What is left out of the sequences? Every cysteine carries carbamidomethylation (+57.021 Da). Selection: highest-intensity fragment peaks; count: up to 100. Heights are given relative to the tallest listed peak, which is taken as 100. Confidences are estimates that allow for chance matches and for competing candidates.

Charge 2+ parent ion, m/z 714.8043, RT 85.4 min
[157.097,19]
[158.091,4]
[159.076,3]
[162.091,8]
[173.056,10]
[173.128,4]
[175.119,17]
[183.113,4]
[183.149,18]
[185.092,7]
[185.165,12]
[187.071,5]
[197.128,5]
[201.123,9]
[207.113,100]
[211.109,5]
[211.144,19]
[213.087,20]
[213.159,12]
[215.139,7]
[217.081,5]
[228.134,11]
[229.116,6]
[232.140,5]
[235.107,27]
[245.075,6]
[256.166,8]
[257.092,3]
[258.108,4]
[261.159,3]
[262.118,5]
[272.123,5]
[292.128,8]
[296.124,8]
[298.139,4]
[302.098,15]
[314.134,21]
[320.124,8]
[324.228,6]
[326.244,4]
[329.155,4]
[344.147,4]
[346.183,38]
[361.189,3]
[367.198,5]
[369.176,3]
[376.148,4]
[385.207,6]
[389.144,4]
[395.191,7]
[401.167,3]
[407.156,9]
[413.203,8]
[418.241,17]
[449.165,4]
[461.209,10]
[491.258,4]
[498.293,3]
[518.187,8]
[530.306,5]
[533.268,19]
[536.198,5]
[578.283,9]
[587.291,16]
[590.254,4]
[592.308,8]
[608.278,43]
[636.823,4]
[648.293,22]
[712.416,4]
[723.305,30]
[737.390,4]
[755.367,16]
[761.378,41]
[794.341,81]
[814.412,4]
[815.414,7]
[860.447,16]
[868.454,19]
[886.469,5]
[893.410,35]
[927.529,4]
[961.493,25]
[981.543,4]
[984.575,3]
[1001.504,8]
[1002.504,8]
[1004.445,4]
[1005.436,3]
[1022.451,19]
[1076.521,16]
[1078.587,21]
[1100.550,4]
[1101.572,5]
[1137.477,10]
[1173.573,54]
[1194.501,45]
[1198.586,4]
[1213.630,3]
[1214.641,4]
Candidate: SFGDEVADFDNGR
Posterior probability: 99%
Modified residues: none
Precursor error: -0.9 ppm
Intensity explained: 48%
Bond coverage: 11 of 12
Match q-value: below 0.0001
Protein: Glutamate synthase, small subunit (gltD, Q5LLZ4)
Protein positions: 272-284
Neutral mass: 1427.594 Da
Peak assignments: 158.091 y1-NH3, 159.076 internal AD-CO, 173.056 internal GD, 175.119 y1, 187.071 internal AD, 201.123 internal EV-CO, 207.113 a2, 211.109 internal EV-H2O, 217.081 internal DE-CO, 229.116 internal EV, 232.140 y2, 235.107 b2, 245.075 internal DE, 292.128 b3, 302.098 internal GDE, 320.124 internal FGD, 329.155 y3-NH3, 344.147 internal DEV, 346.183 y3, 389.144 b4-H2O, 401.167 internal GDEV, 407.156 b4, 449.165 internal FGDE, 461.209 y4, 518.187 b5-H2O, 536.198 b5, 608.278 y5, 723.305 y6, 794.341 y7, 893.410 y8, 1004.445 y9-H2O, 1022.451 y9, 1137.477 y10, 1194.501 y11
Probably co-isolated: GVVPDTVLDDATAR, 2+, precursor 714.87. Ions: 157.097 b2, 256.166 b3, 418.241 y4, 533.268 y5, 648.293 y6, 761.378 y7, 860.447 y8, 961.493 y9, 1076.521 y10, 1173.573 y11

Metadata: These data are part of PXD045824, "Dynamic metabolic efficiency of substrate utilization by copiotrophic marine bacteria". Species in the dataset: Alteromonas macleodii and Ruegeria pomeroyi DSS-3. Conditions of this sample: strain: DSS-3; material: cells; medium: acetate. Digestion enzyme: trypsin. These spectra were measured on Orbitrap Fusion.